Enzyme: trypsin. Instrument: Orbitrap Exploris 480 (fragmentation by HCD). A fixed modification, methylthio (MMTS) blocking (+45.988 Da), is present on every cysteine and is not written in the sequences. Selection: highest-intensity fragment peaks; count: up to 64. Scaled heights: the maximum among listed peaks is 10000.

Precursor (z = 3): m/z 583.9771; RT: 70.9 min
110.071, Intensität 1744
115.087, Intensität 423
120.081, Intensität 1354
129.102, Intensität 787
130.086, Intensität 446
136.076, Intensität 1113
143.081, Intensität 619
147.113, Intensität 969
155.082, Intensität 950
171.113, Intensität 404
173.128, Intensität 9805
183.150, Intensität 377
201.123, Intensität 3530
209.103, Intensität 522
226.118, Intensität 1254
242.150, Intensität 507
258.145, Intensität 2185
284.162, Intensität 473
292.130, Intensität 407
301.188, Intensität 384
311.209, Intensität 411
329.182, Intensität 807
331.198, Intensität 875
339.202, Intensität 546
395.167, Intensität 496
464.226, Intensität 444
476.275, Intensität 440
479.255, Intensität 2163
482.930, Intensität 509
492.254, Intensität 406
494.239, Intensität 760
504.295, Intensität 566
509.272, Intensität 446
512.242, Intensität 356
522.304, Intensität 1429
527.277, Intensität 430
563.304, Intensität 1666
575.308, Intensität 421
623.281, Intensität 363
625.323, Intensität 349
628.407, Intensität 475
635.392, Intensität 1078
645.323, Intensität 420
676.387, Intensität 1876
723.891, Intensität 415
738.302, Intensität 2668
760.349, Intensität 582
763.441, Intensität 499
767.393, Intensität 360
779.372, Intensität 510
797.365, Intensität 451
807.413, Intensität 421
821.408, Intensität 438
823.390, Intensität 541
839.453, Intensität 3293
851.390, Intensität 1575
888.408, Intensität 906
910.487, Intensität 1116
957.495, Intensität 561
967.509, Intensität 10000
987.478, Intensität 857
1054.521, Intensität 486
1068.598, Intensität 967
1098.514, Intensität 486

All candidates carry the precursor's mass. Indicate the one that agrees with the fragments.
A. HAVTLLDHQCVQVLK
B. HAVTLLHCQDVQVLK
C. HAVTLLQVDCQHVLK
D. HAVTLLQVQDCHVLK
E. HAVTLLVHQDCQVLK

The peptide is HAVTLLQVQDCHVLK (D).

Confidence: 99%
Fragment ions: 110.07 H immonium | 129.10 y(1)-H2O+ | 130.09 y(1)-NH3+ | 147.11 y(1)+ | 209.10 b(2)+ | 494.24 y(8)++ | 504.30 b(5)-H2O+ | 522.30 b(5)+ | 635.39 b(6)+ | 645.32 y(5)+ | 760.35 y(6)+ | 763.44 b(7)+ | 888.41 y(7)+ | 987.48 y(8)+ | 1098.51 y(9)-NH3+